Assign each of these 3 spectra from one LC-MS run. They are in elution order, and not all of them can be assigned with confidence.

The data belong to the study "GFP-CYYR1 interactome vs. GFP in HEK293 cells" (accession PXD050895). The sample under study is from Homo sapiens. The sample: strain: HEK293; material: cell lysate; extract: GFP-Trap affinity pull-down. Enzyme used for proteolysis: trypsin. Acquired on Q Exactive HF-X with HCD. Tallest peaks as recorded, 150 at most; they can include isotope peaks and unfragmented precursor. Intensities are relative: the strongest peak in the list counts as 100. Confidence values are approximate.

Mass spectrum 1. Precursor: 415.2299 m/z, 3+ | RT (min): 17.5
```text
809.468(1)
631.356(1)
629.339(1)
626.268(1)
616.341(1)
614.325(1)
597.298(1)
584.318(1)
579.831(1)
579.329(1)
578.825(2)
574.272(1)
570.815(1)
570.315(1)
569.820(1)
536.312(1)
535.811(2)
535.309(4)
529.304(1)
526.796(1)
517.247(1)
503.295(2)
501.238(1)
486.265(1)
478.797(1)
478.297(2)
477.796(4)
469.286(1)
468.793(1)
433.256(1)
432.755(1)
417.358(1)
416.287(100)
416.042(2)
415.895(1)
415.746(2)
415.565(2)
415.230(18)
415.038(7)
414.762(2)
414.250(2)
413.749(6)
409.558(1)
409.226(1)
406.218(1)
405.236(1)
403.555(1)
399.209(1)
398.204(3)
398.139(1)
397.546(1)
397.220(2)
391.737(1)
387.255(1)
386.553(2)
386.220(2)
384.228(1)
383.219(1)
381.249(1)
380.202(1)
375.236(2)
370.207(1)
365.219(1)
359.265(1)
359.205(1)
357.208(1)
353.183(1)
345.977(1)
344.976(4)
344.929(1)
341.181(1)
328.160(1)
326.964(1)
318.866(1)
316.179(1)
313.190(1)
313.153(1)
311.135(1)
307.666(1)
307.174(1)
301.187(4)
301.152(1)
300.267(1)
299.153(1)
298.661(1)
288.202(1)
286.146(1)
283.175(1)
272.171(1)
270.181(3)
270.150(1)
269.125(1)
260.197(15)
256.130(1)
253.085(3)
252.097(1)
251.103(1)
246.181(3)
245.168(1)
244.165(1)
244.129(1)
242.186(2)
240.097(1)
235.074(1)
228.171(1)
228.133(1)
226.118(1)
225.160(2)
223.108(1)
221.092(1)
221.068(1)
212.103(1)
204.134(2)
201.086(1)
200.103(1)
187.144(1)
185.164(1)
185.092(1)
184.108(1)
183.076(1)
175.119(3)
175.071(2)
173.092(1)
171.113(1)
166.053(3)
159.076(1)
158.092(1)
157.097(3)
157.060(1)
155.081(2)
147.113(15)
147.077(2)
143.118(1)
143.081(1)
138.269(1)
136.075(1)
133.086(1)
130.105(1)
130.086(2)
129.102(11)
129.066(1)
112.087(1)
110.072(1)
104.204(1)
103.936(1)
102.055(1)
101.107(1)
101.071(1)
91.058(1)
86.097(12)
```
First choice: SSDKPIRTPSR
Confidence: 0.99
What each peak is: imm(L/I) = 86.10; imm(K) = 101.11; imm(R-NH3) = 112.09; a2 = 147.08; b2-H2O = 157.06; y1-NH3 = 158.09; b2 = 175.07; y1 = 175.12; b4-NH3++ = 201.09; y8+++ = 318.87; internal DKP = 341.18; y9+++ = 357.21; y3 = 359.21; y6++ = 365.22; y10+++ = 386.22; y10+++ M+1 = 386.55; y7-NH3++ = 405.24; prec-H2O+++ = 409.23; prec-H2O+++ M+1 = 409.56; prec+++ = 415.23; prec+++ M+1 = 415.57; prec+++ M+2 = 415.90; y8-H2O++ = 468.79; y8-NH3++ = 469.29; y8++ = 477.80; y8++ M+1 = 478.30; y8++ M+2 = 478.80; y9-NH3++ = 526.80; y9++ = 535.31; y9++ M+1 = 535.81; y9++ M+2 = 536.31; y10-H2O++ = 569.82; y10-NH3++ = 570.32; y10-NH3++ M+1 = 570.82; y10++ = 578.83; y10++ M+1 = 579.33; y10++ M+2 = 579.83; y7-NH3 = 809.47

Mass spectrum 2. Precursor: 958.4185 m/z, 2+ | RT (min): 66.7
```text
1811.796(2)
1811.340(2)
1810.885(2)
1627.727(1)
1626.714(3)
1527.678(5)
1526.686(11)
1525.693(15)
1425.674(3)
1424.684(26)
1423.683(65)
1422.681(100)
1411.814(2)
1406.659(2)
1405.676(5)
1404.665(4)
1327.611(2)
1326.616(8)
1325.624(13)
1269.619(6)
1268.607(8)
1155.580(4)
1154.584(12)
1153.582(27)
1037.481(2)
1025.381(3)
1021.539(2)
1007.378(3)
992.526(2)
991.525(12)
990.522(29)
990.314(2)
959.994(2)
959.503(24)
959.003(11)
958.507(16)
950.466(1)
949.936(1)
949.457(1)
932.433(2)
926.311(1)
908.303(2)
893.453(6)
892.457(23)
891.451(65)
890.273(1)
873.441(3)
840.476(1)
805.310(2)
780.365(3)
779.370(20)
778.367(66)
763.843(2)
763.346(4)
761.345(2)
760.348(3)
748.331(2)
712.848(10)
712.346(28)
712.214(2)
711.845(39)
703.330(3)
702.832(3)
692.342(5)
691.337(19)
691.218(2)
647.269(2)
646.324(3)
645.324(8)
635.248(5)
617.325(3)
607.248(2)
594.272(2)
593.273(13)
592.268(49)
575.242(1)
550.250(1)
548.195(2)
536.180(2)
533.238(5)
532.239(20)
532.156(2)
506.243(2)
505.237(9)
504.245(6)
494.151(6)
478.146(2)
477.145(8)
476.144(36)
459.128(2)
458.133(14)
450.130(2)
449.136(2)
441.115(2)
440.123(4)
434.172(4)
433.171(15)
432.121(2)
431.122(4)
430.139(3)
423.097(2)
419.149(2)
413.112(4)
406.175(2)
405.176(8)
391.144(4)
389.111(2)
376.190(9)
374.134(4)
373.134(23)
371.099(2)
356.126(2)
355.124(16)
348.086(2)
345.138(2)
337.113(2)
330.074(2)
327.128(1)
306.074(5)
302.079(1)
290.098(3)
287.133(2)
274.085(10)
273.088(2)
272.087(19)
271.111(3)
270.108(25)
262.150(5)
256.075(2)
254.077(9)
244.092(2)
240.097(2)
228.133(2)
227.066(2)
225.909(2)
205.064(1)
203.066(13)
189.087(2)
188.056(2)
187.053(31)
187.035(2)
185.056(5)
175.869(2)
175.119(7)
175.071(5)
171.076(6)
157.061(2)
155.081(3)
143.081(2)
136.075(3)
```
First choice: DSSTCPGDYVLSVSENSR
Confidence: 0.99
What each peak is: imm(Y) = 136.08; internal PG = 155.08; internal ST-H2O = 171.08; a2 = 175.07; y1 = 175.12; b2-H2O = 185.06; internal TC-H2O = 187.05; internal TC-H2O M+1 = 188.06; internal ST = 189.09; b2 = 203.07; internal TC = 205.06; internal EN = 244.09; y2 = 262.15; internal PGD = 270.11; internal PGD M+1 = 271.11; b3-H2O = 272.09; b3-H2O M+1 = 273.09; b3 = 290.10; b4-H2O = 373.13; b4-H2O M+1 = 374.13; y3 = 376.19; b4 = 391.14; internal PGDY = 433.17; internal PGDY M+1 = 434.17; b5-H2O = 476.14; b5-H2O M+1 = 477.15; b5-H2O M+2 = 478.15; b5 = 494.15; y4 = 505.24; y4 M+1 = 506.24; internal PGDYV = 532.24; internal PGDYV M+1 = 533.24; y5-NH3 = 575.24; y5 = 592.27; y5 M+1 = 593.27; y5 M+2 = 594.27; internal PGDYVL = 645.32; internal PGDYVL M+1 = 646.32; y6 = 691.34; y6 M+1 = 692.34; y13-H2O++ = 702.83; y13-NH3++ = 703.33; y13++ = 711.85; y13++ M+1 = 712.35; y13++ M+2 = 712.85; y7-H2O = 760.35; y7-H2O M+1 = 761.35; y14++ = 763.35; y14++ M+1 = 763.84; y7 = 778.37; y7 M+1 = 779.37; y8-H2O = 873.44; y8 = 891.45; y8 M+1 = 892.46; y8 M+2 = 893.45; b9-H2O = 908.30; b9 = 926.31; y9 = 990.52; y9 M+1 = 991.53; y9 M+2 = 992.53; b10-H2O = 1007.38; b10 = 1025.38; y10 = 1153.58; y10 M+1 = 1154.58; y10 M+2 = 1155.58; y11 = 1268.61; y11 M+1 = 1269.62; y12 = 1325.62; y12 M+1 = 1326.62; y12 M+2 = 1327.61; y13-H2O = 1404.67; y13-NH3 = 1405.68; y13 = 1422.68; y13 M+1 = 1423.68; y13 M+2 = 1424.68; y14 = 1525.69; y14 M+1 = 1526.69; y14 M+2 = 1527.68; y15 = 1626.71; y15 M+1 = 1627.73

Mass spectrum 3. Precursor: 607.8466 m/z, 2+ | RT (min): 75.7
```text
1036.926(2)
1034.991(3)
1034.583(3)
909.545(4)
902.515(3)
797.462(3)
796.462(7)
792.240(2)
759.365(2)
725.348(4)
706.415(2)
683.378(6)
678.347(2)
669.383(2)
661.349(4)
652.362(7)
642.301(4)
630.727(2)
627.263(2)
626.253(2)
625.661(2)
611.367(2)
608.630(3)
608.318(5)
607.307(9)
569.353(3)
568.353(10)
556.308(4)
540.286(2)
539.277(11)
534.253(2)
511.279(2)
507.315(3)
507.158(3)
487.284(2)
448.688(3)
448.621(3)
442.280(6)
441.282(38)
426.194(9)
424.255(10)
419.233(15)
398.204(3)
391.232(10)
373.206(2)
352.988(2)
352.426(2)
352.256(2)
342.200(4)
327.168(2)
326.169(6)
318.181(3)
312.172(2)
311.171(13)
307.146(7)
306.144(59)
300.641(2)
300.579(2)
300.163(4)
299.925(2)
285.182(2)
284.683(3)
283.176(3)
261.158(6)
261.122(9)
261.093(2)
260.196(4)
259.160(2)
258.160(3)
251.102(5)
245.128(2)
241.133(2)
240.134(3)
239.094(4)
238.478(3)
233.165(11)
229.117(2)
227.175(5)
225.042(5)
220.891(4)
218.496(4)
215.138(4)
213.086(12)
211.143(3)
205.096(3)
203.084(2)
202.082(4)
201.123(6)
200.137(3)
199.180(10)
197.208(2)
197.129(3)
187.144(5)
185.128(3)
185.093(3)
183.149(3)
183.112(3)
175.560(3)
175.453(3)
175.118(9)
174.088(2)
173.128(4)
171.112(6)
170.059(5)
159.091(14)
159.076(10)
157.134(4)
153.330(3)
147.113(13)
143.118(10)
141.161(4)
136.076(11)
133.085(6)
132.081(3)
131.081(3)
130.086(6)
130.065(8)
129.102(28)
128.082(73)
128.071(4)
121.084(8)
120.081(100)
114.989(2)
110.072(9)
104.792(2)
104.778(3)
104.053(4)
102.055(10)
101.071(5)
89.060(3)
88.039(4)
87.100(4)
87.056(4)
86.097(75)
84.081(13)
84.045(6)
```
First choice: not identified